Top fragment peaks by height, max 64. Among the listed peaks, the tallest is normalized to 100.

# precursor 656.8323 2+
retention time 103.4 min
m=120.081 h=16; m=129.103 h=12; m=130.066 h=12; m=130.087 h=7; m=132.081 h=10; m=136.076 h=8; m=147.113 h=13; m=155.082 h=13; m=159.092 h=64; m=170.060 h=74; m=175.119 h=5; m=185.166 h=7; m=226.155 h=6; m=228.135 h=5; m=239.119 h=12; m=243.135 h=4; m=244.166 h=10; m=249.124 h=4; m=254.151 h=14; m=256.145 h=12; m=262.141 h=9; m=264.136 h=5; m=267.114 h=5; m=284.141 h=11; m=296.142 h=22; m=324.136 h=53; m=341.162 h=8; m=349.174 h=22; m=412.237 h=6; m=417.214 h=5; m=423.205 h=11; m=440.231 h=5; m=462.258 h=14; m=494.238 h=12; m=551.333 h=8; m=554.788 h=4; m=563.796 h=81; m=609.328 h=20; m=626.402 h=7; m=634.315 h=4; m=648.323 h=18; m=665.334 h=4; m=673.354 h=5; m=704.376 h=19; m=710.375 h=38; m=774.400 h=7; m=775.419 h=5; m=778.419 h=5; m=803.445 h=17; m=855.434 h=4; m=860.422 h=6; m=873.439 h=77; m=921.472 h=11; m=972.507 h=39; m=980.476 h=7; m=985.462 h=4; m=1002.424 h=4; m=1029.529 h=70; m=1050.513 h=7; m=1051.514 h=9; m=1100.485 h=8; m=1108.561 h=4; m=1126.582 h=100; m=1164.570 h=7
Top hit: WPGVYTFLSDK - very high, 99%
Modifications: none
Elemental formula: C64H89N13O17
Monoisotopic mass: 1311.6499 Da
Mass error: +0.1 ppm
Order taken from the database: none
Assignments: 1126.582 (y10+), 563.796 (y10++), 873.439 (y7+), 1029.529 (y9+), 159.092 (imm(W)), 972.507 (y8+), 710.375 (y6+), 349.174 (y3+), 609.328 (y5+), 648.323 (precursor-NH3++), 120.081 (imm(F)), 254.151 (int(PGV)), 462.258 (y4+), 147.113 (y1+), 155.082 (int(PG)), 256.145 (a2+), 129.103 (y1-H2O+), 284.141 (b2+), 262.141 (y2+), 341.162 (b3+), 136.076 (imm(Y)), 130.087 (y1-NH3+), 412.237 (a4+), 440.231 (b4+), 417.214 (int(PGVY)), 665.334 (int(PGVYTF)), 554.788 (y10-H2O++), 855.434 (y7-H2O+), 249.124 (int(TF))

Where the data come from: The sample material stems from Mus musculus. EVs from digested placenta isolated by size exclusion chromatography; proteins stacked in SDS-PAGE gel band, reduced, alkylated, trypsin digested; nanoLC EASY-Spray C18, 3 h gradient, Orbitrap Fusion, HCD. Sample conditions: material: placental extracellular vesicles; time: embryonic day 10.5; extract: size exclusion chromatography EVs, gel band. Proteolysis was carried out with trypsin. The instrument used was Orbitrap Fusion.